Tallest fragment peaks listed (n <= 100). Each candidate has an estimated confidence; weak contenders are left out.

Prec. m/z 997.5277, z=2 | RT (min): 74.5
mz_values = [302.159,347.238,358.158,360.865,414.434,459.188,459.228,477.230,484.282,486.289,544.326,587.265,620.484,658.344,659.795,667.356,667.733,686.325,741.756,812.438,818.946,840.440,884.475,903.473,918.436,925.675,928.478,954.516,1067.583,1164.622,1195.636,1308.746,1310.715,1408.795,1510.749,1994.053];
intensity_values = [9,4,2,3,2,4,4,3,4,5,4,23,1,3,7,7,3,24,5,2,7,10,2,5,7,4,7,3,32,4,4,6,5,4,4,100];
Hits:
1. DLETQVIQLNEQVHSLK: 0.90
PTMs: none
Molecular formula: C86H144N24O30
Precursor error: -3.6 ppm
Intensity explained: 67%
Bonds covered: 8 of 16
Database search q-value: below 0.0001
Protein's organism: Bos taurus
Order not shown by the fragments: D1-E3, T4-Q5, E11-V13, H14-K17
Peak identities:
358.158 → b3+
484.282 → y4+
587.265 → b5+
686.325 → b6+
818.946 → y14++
840.440 → y7+
954.516 → y8+
1067.583 → y9+
1195.636 → y10+
1308.746 → y11+
1510.749 → b13+
1994.053 → parent+

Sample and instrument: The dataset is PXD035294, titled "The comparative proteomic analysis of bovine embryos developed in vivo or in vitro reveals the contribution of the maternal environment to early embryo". Sample: Bos taurus. Conditions of this sample: material: pool of 4 embryos; time: 4-6 cell stage. Digestion protease: trypsin. Mass spectrometer used: timsTOF.